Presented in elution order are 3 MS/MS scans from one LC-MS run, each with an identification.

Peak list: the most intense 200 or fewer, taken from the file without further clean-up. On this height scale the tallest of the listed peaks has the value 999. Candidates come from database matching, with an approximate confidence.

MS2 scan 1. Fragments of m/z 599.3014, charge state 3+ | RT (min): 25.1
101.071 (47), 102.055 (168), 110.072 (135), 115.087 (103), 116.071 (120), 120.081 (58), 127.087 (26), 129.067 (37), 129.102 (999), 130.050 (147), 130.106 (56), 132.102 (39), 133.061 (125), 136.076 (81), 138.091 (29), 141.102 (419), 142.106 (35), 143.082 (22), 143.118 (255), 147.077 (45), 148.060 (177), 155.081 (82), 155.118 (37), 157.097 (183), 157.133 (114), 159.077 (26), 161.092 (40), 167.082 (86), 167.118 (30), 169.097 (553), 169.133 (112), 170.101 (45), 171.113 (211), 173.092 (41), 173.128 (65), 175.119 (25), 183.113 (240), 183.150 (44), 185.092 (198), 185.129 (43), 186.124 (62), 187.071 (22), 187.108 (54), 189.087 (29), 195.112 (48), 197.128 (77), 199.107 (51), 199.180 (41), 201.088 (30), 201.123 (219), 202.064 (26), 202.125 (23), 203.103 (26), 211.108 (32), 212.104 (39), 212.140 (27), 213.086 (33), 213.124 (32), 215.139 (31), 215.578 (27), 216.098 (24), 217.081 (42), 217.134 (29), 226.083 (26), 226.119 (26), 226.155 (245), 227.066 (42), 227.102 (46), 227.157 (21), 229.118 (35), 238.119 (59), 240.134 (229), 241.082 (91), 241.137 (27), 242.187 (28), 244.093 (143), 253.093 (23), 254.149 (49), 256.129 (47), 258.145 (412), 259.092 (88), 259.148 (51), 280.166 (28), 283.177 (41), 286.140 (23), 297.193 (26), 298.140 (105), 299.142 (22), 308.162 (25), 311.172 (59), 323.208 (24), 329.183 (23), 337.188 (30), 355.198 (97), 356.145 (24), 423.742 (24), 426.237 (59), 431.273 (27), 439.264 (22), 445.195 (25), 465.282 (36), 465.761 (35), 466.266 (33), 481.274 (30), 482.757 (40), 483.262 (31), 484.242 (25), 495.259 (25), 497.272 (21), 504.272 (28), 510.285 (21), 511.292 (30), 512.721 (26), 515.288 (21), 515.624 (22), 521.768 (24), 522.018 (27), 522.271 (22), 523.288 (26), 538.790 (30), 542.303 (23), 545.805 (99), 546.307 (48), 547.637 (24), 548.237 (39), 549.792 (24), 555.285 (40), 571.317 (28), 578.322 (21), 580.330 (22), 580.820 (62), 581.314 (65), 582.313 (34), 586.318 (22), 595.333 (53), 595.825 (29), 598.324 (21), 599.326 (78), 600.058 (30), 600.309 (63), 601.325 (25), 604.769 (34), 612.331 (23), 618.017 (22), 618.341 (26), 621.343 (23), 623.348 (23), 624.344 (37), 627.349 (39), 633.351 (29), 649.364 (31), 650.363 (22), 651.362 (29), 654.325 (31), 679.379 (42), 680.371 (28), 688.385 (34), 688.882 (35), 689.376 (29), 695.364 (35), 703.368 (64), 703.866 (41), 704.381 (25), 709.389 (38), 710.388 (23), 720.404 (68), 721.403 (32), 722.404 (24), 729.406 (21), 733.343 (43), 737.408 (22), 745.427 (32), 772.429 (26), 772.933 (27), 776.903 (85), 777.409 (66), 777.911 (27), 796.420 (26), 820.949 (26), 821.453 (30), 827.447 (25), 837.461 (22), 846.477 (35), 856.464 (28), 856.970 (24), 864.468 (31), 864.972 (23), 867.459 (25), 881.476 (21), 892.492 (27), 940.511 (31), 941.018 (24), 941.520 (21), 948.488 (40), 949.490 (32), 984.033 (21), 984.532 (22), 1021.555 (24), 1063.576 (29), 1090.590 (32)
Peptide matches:
- DQFSELKSKNDETVR (confidence 0.90)
Error: +4.2 ppm; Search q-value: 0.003; Order not shown by the fragments: D1-Q2, S4-E5, K7-K9, N10-V14
Peak identities:
y1	175.119
y6	733.343
y9^2+	538.790
y10^2+	595.333
y12^2+	703.368
y13^2+	776.903
b2	244.093
b2-H2O	226.083
b2-NH3	227.066
a2	216.098
imm Q	101.071
imm E	102.055
imm F	120.081
y12^2+ M+1	703.866
y13^2+ M+1	777.409
y13^2+ M+2	777.911

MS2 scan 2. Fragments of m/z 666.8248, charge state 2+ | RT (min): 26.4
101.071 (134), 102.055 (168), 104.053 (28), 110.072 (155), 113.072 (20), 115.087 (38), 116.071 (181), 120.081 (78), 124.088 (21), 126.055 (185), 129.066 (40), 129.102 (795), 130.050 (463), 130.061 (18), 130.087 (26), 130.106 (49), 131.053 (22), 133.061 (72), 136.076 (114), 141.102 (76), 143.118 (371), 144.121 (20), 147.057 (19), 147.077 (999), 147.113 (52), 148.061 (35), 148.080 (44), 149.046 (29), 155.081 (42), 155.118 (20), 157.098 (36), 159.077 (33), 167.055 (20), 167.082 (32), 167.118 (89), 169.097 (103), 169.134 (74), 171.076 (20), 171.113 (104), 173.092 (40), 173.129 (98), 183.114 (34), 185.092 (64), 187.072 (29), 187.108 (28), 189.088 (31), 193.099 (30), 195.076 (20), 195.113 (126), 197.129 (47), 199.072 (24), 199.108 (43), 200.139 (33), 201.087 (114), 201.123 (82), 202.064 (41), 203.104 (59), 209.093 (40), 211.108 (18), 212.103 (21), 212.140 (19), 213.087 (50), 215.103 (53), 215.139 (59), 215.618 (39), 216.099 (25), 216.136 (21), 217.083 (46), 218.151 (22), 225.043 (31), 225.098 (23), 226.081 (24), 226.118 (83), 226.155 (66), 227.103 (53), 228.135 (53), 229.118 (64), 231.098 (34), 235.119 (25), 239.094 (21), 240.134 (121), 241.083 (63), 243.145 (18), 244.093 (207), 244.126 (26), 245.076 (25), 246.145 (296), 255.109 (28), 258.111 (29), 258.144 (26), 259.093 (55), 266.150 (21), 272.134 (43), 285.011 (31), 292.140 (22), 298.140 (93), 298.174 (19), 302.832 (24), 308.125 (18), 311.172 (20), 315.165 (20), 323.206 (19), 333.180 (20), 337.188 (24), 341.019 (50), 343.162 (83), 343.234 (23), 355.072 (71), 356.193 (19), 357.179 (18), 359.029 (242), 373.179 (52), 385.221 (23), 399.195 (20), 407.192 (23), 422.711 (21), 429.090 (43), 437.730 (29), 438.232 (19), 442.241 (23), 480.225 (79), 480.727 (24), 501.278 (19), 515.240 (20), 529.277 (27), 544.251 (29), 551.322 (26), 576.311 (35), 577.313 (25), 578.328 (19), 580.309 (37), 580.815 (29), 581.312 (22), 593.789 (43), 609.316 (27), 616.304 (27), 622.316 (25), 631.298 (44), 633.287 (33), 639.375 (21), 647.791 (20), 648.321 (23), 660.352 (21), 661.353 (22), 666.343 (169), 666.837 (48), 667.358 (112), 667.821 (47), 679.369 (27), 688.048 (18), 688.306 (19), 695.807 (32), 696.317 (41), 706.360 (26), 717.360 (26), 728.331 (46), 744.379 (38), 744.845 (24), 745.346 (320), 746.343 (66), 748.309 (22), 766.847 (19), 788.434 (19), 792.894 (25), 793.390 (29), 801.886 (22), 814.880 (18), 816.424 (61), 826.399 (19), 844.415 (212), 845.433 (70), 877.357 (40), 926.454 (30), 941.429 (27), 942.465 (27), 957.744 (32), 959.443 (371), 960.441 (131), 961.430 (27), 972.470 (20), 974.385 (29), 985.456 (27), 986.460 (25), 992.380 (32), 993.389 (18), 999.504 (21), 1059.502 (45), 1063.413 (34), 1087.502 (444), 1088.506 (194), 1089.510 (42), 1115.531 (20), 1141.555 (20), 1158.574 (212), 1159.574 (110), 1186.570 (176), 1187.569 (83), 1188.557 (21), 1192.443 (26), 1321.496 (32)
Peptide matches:
- DRLGSSEVDQVQ (confidence 0.99)
Error: +2.5 ppm; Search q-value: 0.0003; From protein: creatine kinase (C7ASM1); Order not shown by the fragments: none
Peak identities:
y1	147.077
y2	246.145
y11^2+	609.316
b2	272.134
b3	385.221
b4	442.241
b5	529.277
b6	616.304
b7	745.346
b7^2+	373.179
b8	844.415
b8^2+	422.711
b9	959.443
b9^2+	480.225
b10	1087.502
b10^2+	544.251
b11	1186.570
b11^2+	593.789
y1-H2O	129.066
y1-NH3	130.050
y2-H2O	228.135
y2-NH3	229.118
y3-H2O	356.193
y3-NH3	357.179
b2-NH3	255.109
b8-H2O	826.399
b9-H2O	941.429
a5	501.278
a8	816.424
a10	1059.502
a11	1158.574
int LGS-H2O	240.134
int LGS	258.144
int VDQ	343.162
imm Q	101.071
imm E	102.055
y1 M+1	148.080
b9^2+ M+1	480.727
b7 M+1	746.343
b9 M+1	960.441
b10 M+1	1088.506
b10 M+2	1089.510
a11 M+1	1159.574
b11 M+1	1187.569

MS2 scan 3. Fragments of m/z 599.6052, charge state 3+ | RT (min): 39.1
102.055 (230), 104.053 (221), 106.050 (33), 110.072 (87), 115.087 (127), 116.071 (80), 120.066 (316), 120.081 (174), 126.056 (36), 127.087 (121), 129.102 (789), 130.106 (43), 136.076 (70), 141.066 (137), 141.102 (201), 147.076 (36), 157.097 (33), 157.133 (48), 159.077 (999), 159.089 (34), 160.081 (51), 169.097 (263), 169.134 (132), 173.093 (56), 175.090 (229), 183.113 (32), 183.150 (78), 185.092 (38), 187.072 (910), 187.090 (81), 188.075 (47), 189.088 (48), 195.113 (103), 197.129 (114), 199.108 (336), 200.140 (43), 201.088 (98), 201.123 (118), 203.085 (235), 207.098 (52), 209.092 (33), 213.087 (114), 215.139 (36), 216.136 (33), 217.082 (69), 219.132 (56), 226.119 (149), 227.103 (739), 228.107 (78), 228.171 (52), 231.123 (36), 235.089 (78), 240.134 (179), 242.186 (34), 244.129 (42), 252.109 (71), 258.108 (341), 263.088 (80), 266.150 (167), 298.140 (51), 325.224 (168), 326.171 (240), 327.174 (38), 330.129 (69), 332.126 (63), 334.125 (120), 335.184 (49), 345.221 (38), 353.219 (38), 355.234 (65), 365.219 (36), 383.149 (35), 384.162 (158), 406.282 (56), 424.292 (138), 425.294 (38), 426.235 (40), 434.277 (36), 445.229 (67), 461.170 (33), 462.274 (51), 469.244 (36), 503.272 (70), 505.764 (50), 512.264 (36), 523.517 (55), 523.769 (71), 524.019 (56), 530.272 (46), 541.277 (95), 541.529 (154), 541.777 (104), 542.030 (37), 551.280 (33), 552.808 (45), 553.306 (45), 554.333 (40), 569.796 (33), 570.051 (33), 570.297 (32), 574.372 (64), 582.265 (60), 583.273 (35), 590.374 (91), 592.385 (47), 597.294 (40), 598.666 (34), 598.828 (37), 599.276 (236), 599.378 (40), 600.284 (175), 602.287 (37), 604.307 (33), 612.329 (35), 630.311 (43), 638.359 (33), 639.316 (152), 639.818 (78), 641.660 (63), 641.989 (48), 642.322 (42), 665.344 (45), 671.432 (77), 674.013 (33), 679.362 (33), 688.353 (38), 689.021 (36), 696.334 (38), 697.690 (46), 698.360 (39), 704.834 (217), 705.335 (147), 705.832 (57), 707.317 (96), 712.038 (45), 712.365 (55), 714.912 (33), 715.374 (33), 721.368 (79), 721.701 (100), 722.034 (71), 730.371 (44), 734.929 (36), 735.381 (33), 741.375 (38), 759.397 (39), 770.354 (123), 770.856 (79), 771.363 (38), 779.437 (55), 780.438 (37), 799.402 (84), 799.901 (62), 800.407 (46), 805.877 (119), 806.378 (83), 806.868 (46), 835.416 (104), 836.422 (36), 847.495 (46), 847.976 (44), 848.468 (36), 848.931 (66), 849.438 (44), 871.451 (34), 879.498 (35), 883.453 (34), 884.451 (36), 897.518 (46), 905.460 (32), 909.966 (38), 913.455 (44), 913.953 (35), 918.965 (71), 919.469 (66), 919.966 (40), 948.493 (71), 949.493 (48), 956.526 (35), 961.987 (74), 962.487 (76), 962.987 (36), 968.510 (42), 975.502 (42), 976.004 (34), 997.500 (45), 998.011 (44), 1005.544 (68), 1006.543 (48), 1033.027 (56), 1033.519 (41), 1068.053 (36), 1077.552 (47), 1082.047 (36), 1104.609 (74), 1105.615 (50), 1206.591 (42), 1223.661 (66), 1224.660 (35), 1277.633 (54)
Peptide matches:
- DAAMMAEELKKEQDTS (confidence 0.99)
Error: -1.7 ppm; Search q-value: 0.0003; Order not shown by the fragments: D1-A2, K11-D14
Peak identities:
y1	106.050
y2	207.098
y6	707.317
y7	835.416
y8	948.493
y9	1077.552
y10	1206.591
y11	1277.633
y11^2+	639.316
y12^2+	704.834
y13^2+	770.354
y14^2+	805.877
b2	187.072
b3	258.108
y2-H2O	189.088
y9-H2O^2+	530.272
y11-H2O^2+	630.311
a2	159.077
int AEE	330.129
int MAE	332.126
int AMM	334.125
int MAEE	461.170
imm E	102.055
imm M	104.053
a2 M+1	160.081
b2 M+1	188.075
y11^2+ M+1	639.818
y12^2+ M+1	705.335
y12^2+ M+2	705.832
y13^2+ M+1	770.856
y13^2+ M+2	771.363
y14^2+ M+1	806.378
y7 M+1	836.422
y8 M+1	949.493

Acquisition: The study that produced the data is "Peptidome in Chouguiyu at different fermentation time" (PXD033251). The sample material stems from Siniperca chuatsi. Experimental condition: material: fermented fish (Chouguiyu); treatment: spontaneous fermentation; time: 8 days fermentation; extract: peptide extract (0.01 M HCl, ethanol deproteinised). No protease step here; the peptides were measured undigested. Fragmentation by HCD; spectra measured on Q Exactive HF.